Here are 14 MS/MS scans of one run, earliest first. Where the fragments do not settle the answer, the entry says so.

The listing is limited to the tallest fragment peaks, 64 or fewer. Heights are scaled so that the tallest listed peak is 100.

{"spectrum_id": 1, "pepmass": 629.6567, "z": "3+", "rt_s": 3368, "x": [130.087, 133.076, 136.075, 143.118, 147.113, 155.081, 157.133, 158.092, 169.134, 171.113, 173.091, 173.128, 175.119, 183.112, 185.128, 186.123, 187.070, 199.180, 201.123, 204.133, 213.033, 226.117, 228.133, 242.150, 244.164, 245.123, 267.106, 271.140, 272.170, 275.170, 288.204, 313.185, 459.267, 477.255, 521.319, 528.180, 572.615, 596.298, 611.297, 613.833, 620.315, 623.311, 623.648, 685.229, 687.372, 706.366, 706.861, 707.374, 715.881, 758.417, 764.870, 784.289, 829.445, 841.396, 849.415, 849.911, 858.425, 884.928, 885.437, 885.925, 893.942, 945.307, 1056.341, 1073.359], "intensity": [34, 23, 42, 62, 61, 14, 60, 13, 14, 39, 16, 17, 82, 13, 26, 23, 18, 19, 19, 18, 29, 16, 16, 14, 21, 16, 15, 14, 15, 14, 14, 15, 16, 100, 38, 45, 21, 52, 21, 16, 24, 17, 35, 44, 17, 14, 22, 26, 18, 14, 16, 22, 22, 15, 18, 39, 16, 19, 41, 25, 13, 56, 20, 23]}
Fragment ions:
  175.119 y1 +R
  521.319 y8^2+
  858.425 y15^2+
  893.942 y16^2+ +A
  596.298 y16^3+
  171.113 b2 +VA
  228.133 b3 +G
  158.092 y1-17
  613.833 y10-17^2+
  706.861 y12-17^2+
  849.415 y15-18^2+
  849.911 y15-17^2+
  885.437 y16-17^2+
  143.118 a2
  623.648 precursor-17^3+
Sequences that fit:
#1 VAGNDGESDRLRQELAR via the M+1 peak	75%
Neutral mass: 1885.948 Da (M+1 peak)

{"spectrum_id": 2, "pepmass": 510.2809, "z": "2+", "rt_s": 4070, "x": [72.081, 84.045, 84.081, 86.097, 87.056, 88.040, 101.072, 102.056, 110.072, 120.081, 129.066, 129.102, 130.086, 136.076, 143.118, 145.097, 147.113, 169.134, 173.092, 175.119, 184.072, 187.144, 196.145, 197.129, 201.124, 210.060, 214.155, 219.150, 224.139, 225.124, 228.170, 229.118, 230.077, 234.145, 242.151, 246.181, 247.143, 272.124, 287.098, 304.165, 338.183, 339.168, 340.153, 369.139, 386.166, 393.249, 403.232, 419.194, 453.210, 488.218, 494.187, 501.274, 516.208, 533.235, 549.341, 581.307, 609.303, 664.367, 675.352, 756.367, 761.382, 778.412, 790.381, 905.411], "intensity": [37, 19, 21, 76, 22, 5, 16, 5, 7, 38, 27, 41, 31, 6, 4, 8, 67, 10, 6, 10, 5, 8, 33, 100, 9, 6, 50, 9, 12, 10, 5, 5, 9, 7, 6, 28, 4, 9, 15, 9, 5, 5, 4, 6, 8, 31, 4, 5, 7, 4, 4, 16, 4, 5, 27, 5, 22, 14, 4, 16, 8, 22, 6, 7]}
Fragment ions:
  147.113 y1 +K
  246.181 y2 +V
  393.249 y3 +F
  549.341 y5 +GV
  664.367 y6 +N[+0.9840]
  778.412 y7 +N
  242.151 b2 +QI
  129.102 y1-18
  130.086 y1-17
  228.170 y2-18
  761.382 y7-17
  224.139 b2-18
  225.124 b2-17
  338.183 b3-18
  339.168 b3-17
  453.210 b4-18
  609.303 b6-18
  756.367 b7-18
  101.072 a1
  214.155 a2
  501.274 precursor-18^2+
  219.150 internal VF-28
  230.077 internal NN[+0.9840]
  247.143 internal VF
  272.124 internal N[+0.9840]GV
  287.098 internal NN[+0.9840]G
  304.165 internal GVF
  386.166 internal NN[+0.9840]GV
  403.232 internal GVFV
  419.194 internal N[+0.9840]GVF
  72.081 V immonium
  84.045 Q-17 immonium
  84.081 K-17 immonium
  86.097 L/I immonium
  87.056 N immonium
  120.081 F immonium
Sequences that fit:
#1 QINN[+0.9840]GVFVK	99%
Mass error: +2.5 ppm; Protein: Large ribosomal subunit protein uL30 (rpl-7, O01802); Neutral mass: 1018.547 Da

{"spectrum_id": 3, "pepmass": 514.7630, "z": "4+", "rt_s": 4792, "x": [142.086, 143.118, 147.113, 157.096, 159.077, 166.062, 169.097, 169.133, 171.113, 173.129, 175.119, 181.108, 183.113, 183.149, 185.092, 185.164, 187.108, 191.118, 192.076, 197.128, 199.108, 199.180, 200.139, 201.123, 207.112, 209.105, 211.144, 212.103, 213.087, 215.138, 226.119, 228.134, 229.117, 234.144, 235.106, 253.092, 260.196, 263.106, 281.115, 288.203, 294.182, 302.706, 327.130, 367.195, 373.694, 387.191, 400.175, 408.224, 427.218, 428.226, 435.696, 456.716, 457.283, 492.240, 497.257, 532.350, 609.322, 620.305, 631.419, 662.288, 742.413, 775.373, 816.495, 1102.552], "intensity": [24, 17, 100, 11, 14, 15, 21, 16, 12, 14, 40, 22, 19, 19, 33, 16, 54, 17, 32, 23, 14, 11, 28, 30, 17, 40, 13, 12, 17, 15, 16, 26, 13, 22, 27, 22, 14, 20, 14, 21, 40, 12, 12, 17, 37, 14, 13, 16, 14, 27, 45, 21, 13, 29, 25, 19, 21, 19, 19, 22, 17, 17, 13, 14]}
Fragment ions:
  147.113 y1 +K
  294.182 y2 +F
  609.322 y4 +K[+58.0055]E
  373.694 y5^2+ +H
  209.105 b2 +AH
  435.696 b7^2+
  492.240 b8^2+ +I
  181.108 a2
Sequences that fit:
#1 AHDDRFQIIVDHK[+58.0055]EFK	40%
Neutral mass: 2055.023 Da

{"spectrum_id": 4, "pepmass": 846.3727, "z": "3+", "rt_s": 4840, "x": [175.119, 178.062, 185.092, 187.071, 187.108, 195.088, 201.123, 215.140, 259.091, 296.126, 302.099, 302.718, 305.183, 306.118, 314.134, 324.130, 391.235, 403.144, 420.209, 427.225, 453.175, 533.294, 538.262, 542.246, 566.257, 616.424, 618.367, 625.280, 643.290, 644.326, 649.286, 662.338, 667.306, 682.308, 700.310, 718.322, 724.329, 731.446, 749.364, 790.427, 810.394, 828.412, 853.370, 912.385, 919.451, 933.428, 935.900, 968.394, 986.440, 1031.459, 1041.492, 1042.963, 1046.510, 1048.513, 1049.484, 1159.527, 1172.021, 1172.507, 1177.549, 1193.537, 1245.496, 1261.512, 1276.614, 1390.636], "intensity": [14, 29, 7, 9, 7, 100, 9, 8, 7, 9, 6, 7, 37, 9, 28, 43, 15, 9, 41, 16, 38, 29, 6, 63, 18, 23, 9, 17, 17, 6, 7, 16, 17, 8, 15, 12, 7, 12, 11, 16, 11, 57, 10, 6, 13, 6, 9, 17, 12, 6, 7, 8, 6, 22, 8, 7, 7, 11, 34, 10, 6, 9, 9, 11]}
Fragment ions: no assignments
Sequences that fit: unassigned
Neutral mass: 2536.096 Da

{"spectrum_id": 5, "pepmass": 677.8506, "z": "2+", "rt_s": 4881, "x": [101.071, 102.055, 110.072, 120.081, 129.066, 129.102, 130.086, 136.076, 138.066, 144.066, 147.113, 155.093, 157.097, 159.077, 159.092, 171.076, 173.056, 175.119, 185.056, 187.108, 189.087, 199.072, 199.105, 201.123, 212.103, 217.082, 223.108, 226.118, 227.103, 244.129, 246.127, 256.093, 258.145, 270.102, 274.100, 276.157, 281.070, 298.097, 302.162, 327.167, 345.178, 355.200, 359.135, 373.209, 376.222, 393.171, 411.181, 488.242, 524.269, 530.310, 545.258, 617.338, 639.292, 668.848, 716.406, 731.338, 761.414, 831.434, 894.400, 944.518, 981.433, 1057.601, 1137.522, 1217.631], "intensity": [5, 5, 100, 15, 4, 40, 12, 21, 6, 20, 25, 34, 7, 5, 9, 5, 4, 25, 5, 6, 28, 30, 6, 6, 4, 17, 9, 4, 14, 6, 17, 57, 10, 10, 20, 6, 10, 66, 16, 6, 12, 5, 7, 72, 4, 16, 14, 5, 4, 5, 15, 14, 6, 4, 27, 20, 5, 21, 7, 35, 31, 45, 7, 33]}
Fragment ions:
  175.119 y1 +R
  530.310 y5
  617.338 y6 +S
  716.406 y7 +V
  831.434 y8 +D
  944.518 y9 +L
  1057.601 y10 +I
  1217.631 y11 +C[+57.0215]
  298.097 b2 +HC[+57.0215]
  411.181 b3 +I
  524.269 b4 +L
  639.292 b5 +D
  393.171 b3-18
  270.102 a2
  668.848 precursor-18^2+
  226.118 internal VSG-18
  244.129 internal VSG
  110.072 H immonium
Sequences that fit:
#1 HC[+57.0215]ILDVSGNAIR	90%
#2 HC[+57.0215]ILDVSANAVR	10%
More than one peptide fits the precursor and some of the fragments.
Mass error: +3.2 ppm; Neutral mass: 1353.687 Da

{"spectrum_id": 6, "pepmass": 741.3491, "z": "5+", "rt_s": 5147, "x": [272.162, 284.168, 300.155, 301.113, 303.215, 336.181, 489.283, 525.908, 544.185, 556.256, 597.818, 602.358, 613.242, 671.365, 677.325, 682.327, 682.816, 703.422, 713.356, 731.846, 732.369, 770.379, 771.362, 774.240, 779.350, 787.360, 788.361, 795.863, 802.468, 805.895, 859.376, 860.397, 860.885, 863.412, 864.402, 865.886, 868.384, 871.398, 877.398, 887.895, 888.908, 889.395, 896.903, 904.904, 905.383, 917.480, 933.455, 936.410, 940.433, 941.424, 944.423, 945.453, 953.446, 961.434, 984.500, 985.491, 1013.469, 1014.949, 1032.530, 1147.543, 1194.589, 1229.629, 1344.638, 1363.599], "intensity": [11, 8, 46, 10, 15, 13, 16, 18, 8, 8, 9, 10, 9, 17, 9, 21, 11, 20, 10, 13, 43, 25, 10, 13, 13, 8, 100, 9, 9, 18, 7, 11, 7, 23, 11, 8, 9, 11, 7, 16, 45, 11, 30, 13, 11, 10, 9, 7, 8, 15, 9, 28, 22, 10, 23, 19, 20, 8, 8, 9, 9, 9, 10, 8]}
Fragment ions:
  303.215 y2 +RK
  489.283 y4 +AD
  602.358 y5 +L
  703.422 y6 +T
  802.468 y7 +V
  1032.530 y9 +DD
  1147.543 y10 +D
  682.327 y12^2+ +SE
  788.361 y14^2+ +PD
  525.908 y14^3+
  984.500 b9
  597.818 b11^2+ +PI
  770.379 b14^2+ +TED
  805.895 b15^2+ +A
  863.412 b16^2+ +D
  1013.469 b19^2+ +QDG
  779.350 y14-18^2+
  300.155 internal LAD
  301.113 internal QDG
  544.185 internal PDSED
Sequences that fit:
#1 APATQQHHLPITEDADQDGVPDSEDDDVTLADRK via the M+3 peak	90%
Protein: Protein PFC0760c-like (CELE_T12D8.9, G5EFT0); Neutral mass: 3701.709 Da (M+3 peak)

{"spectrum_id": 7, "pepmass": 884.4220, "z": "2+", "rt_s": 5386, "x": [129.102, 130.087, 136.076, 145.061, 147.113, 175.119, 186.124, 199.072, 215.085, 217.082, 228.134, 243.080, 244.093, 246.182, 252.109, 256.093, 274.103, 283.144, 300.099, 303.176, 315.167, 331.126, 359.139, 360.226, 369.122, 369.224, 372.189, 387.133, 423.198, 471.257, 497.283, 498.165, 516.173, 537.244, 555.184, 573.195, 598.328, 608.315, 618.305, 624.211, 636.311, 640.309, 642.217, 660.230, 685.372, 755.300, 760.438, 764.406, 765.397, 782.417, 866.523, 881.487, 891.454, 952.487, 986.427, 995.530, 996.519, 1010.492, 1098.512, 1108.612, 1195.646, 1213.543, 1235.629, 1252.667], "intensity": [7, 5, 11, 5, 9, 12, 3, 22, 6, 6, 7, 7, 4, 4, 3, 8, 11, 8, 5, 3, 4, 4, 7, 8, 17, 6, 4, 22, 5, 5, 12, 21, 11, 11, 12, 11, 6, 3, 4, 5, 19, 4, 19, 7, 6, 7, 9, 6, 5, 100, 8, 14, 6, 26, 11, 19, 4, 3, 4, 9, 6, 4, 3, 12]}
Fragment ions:
  147.113 y1 +K
  246.182 y2 +V
  360.226 y3 +N
  497.283 y4 +H
  598.328 y5 +T
  685.372 y6 +S
  782.417 y7 +P
  881.487 y8 +V
  995.530 y9 +N
  1108.612 y10 +L
  1195.646 y11 +S
  1252.667 y12 +G
  243.080 b2 +C[+39.9949]V
  300.099 b3 +G
  387.133 b4 +S
  516.173 b5 +E
  573.195 b6 +G
  660.230 b7 +S
  986.427 b10 +LNV
  129.102 y1-18
  130.087 y1-17
  764.406 y7-18
  765.397 y7-17
  1235.629 y12-17
  369.122 b4-18
  498.165 b5-18
  555.184 b6-18
  642.217 b7-18
  755.300 b8-18
  215.085 a2
  359.139 a4
  145.061 internal GS
  199.072 internal SE-18
  217.082 internal SE
  228.134 internal LN
  252.109 internal HN
  256.093 internal GSE-18
  274.103 internal GSE
  315.167 internal SLN
  331.126 internal GSEG
  372.189 internal GSLN
  423.198 internal PSTH
  537.244 internal PSTHN
  636.311 internal PSTHNV
Sequences that fit:
#1 C[+39.9949]VGSEGSLNVPSTHNVK	75%
Neutral mass: 1766.829 Da

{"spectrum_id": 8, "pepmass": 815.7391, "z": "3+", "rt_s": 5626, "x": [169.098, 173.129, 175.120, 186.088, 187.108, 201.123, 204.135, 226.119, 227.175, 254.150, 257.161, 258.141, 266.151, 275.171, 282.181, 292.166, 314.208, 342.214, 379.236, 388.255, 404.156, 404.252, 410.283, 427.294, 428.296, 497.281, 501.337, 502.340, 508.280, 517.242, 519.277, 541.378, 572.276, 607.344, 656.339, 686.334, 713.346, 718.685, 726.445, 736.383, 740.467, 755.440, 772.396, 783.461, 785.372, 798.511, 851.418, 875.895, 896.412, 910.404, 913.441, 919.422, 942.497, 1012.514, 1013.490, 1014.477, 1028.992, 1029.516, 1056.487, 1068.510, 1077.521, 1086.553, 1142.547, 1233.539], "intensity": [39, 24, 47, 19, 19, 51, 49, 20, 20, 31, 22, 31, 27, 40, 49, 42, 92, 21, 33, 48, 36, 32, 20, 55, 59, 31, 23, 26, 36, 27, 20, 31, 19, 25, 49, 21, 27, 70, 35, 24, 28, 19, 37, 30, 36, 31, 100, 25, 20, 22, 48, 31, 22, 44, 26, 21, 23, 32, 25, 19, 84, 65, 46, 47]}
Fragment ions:
  204.135 y2 +GK
  404.252 y4 +SI
  519.277 y5 +D
  656.339 y6 +H
  785.372 y7 +E
  913.441 y8 +Q
  1012.514 y9 +V
  1028.992 y18^2+
  686.334 y18^3+
  1077.521 y19^2+ +P
  718.685 y19^3+
  292.166 b2 +YK
  187.108 y2-17
  896.412 y8-17
  1068.510 y19-18^2+
  1056.487 b18-17^2+
  266.151 internal PPA
  282.181 internal PAI
  379.236 internal PPAI
  508.280 internal PPAIE
  607.344 internal PPAIEV
Sequences that fit:
#1 YKPPAIEVEDYQVQEHDSIGK	90%
Mass error: +3.9 ppm; Protein: Tyrosine-protein kinase receptor ver-3 (ver-3, Q21038); Neutral mass: 2444.195 Da; Peptide ends: one end was not made by the enzyme

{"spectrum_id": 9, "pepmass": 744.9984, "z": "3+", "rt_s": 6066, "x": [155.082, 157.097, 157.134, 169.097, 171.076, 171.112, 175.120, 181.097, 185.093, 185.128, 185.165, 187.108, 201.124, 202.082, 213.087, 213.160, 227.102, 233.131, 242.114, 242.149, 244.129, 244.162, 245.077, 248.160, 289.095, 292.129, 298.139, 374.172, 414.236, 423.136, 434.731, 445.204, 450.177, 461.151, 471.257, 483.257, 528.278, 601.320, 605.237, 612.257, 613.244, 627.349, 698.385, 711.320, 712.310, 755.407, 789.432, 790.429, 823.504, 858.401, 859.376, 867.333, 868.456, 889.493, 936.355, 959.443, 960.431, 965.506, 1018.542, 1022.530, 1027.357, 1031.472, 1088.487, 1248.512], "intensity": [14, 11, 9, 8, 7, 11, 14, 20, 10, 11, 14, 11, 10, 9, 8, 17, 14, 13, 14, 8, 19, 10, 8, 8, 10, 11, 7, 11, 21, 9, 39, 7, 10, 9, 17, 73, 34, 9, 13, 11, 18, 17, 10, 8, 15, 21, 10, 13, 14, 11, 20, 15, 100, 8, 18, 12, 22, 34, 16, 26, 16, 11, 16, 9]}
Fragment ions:
  244.162 y2 +PK
  414.236 y4 +P[+15.9949]G
  471.257 y5 +G
  528.278 y6 +G
  627.349 y7 +V
  698.385 y8 +A
  755.407 y9 +G
  868.456 y10 +P[+15.9949]
  434.731 y10^2+
  965.506 y11 +P
  483.257 y11^2+
  1022.530 y12 +G
  169.097 b2 +AP
  298.139 b3 +E
  445.204 b4 +F
  605.237 b5 +C[+57.0215]
  867.333 b7 +FD
  1027.357 b8 +C[+57.0215]
  155.082 internal GP
  157.097 internal VG
  171.076 internal P[+15.9949]G
  171.112 internal AV
  185.093 internal P[+15.9949]A
  227.102 internal PE
  242.114 internal P[+15.9949]AG
  374.172 internal PEF
  423.136 internal C[+57.0215]FD
Sequences that fit:
#1 APEFC[+57.0215]FDC[+57.0215]P[+15.9949]AGPP[+15.9949]GAVGGP[+15.9949]GPK	70%
Neutral mass: 2231.973 Da

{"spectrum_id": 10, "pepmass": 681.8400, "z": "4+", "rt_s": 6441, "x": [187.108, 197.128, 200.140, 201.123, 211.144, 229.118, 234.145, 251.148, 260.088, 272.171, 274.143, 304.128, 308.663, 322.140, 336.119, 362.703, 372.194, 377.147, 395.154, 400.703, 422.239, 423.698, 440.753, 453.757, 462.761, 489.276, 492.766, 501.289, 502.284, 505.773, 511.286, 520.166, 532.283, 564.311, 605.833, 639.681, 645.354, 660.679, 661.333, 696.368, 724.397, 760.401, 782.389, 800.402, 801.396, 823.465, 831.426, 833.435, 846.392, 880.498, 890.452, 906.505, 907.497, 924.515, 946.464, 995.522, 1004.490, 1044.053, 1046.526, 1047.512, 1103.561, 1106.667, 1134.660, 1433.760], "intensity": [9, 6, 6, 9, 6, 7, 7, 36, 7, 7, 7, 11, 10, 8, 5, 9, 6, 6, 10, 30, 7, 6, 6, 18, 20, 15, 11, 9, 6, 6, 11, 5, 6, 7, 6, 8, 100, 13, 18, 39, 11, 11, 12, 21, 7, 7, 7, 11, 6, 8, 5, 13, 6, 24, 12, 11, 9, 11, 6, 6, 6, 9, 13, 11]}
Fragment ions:
  234.145 y2 +SK
  890.452 y7
  1004.490 y8 +N
  1103.561 y9 +V
  833.435 y14^2+
  995.522 y17^2+ +PLN
  1044.053 y18^2+ +P
  696.368 y18^3+
  260.088 b3 +SN[+0.9840]G
  520.166 b5-18
Sequences that fit:
#1 SN[+0.9840]GYDVPPLNPHSIQVNEEREISK via the M+1 peak	75%
Neutral mass: 2723.331 Da (M+1 peak)

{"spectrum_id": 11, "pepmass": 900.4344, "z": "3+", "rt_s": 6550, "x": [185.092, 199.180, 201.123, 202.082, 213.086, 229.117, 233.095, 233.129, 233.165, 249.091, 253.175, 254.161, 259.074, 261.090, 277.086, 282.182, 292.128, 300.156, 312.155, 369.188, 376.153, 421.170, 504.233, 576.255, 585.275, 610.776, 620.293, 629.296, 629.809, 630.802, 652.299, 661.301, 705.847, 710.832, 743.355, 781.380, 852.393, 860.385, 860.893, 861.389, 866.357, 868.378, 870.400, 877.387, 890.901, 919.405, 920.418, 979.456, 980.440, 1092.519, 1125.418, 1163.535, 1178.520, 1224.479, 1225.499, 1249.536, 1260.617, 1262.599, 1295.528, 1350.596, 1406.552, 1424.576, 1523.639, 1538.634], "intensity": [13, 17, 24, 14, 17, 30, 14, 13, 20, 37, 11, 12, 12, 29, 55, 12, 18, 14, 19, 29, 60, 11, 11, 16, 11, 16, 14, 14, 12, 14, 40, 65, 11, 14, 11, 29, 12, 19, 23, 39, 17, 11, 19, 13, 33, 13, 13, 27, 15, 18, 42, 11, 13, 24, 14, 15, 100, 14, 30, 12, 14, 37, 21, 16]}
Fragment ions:
  866.357 y7
  979.456 y8 +L
  1092.519 y9 +I
  1260.617 y11 +PA
  630.802 y11^2+
  202.082 b2 +NS
  870.400 b8
  504.233 b9^2+ +H
  852.393 b8-18
  610.776 b12-18^2+
  661.301 b13-18^2+
  710.832 b14-18^2+
  282.182 internal PAI
Sequences that fit:
#1 NSLHM[+15.9949]GTIHSGSTVPAILNEMETDK via the M+1 peak	60%
Neutral mass: 2698.281 Da (M+1 peak)

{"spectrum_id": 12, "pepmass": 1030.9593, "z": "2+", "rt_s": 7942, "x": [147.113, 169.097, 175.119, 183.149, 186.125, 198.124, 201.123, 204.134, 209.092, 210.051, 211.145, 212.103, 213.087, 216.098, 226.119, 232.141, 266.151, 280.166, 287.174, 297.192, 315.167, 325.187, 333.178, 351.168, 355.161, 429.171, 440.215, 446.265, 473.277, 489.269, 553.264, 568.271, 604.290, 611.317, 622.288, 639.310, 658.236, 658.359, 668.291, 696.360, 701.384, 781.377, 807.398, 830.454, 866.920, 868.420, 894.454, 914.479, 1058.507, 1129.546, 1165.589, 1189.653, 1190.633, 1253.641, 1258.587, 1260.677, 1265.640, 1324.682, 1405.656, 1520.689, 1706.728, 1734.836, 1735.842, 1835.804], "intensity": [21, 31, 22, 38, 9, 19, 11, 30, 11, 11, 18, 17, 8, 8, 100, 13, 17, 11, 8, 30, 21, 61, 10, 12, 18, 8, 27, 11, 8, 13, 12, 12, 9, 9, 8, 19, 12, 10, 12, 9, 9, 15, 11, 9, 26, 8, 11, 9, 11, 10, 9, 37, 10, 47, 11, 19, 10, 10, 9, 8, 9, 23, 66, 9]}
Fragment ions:
  147.113 y1 +K
  204.134 y2 +G
  333.178 y3 +E
  446.265 y4 +L
  696.360 y6 +SY
  1058.507 y9 +FTN
  1129.546 y10 +A
  1258.587 y11 +E
  1405.656 y12 +F
  1520.689 y13 +D
  1706.728 y15 +GE
  1835.804 y16 +E
  226.119 b2 +PQ
  355.161 b3 +E
  186.125 y2-18
  315.167 y3-18
  209.092 b2-17
  198.124 a2
Sequences that fit:
#1 PQEGEDFEAFTNSYLEGK	99%
Mass error: +1.4 ppm; Protein: Protein disulfide-isomerase 1 (pdi-1, Q17967); Neutral mass: 2059.904 Da

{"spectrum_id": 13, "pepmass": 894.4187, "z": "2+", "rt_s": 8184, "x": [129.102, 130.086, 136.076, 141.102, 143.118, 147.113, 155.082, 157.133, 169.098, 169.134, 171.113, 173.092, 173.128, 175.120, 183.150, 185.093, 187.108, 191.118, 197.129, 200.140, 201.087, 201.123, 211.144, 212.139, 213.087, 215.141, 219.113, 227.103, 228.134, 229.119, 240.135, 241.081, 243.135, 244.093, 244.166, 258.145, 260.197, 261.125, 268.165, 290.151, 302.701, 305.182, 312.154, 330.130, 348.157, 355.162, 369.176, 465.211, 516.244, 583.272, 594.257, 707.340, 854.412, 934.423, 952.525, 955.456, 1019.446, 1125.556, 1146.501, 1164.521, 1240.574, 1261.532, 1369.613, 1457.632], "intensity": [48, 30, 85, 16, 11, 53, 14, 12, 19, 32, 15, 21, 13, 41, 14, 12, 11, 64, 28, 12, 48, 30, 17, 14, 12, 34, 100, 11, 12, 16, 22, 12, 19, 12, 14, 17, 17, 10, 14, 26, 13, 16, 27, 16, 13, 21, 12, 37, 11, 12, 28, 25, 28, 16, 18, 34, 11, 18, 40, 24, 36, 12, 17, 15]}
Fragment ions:
  147.113 y1 +K
  305.182 y3 +SA
  465.211 y4 +C[+57.0215]
  594.257 y5 +E
  707.340 y6 +L
  854.412 y7 +F
  955.456 y8 +T
  1125.556 y10 +GL
  219.113 b2 +AF
  290.151 b3 +A
  934.423 b9
  129.102 y1-18
  130.086 y1-17
  200.140 y2-18
  201.123 y2-17
  191.118 a2
  330.130 internal AEE
  348.157 internal FAE
Sequences that fit:
#1 AFAEEN[+0.9840]GLTFLEC[+57.0215]SAK	90%
Mass error: +8.1 ppm; Protein: Ras-related protein Rab-14 (rab-14, Q93874); Neutral mass: 1786.823 Da

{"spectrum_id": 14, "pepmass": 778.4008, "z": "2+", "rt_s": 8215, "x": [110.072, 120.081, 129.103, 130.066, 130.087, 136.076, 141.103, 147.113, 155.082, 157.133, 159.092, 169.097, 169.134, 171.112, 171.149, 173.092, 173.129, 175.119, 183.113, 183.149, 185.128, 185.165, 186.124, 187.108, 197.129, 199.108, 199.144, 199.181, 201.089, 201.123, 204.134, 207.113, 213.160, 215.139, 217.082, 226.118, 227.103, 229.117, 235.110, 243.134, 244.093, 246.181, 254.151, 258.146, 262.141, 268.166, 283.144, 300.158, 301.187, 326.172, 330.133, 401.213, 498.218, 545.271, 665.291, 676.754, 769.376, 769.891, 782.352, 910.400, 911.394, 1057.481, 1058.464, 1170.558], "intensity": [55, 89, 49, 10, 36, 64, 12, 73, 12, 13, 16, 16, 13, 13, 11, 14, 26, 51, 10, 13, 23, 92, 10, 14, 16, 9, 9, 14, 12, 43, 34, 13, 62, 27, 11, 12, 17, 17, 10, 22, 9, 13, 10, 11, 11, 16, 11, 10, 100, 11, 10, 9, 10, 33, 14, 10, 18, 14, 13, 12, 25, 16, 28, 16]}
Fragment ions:
  175.119 y1 +R
  401.213 y3 +PE
  910.400 y7
  1057.481 y8 +F
  1170.558 y9 +L
  185.128 b2 +IA
  268.166 b3-18
  157.133 a2
  769.376 precursor-17^2+
  120.081 F immonium
  136.076 Y immonium
Sequences that fit:
#1 IATVLFYMSQPER via the M+1 peak	60%
Neutral mass: 1554.787 Da (M+1 peak)

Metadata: The study covers Caenorhabditis elegans and Homo sapiens. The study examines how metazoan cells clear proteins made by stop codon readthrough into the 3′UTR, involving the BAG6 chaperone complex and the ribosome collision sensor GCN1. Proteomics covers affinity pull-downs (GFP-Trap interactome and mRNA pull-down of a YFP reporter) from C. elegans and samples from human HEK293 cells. Cleaved with trypsin. Instrument: Q Exactive HF; fragmentation: HCD.